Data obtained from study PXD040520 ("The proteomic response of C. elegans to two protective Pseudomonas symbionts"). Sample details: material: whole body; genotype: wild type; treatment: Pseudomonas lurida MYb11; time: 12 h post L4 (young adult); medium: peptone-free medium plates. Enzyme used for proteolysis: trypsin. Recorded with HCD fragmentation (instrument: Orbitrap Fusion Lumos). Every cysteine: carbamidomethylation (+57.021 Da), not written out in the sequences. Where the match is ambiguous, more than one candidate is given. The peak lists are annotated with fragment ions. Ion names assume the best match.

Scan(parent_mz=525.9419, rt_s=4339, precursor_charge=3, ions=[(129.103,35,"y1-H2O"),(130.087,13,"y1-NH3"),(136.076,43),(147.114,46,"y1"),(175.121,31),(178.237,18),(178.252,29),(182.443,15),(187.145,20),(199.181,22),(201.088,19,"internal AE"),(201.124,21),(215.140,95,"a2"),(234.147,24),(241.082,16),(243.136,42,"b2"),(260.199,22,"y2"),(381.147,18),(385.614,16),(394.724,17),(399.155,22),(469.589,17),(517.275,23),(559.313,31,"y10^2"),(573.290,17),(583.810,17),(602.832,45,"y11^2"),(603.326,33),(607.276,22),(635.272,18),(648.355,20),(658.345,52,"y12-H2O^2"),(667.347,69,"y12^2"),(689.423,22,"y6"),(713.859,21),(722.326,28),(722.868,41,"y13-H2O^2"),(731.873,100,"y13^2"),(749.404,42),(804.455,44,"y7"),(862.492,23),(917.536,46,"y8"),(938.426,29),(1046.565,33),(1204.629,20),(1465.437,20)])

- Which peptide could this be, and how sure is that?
  - IEESAEIDKDSVIK, probability 99%

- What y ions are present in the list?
  y1, y2, y6, y7, y8, y10, y11, y12 and y13.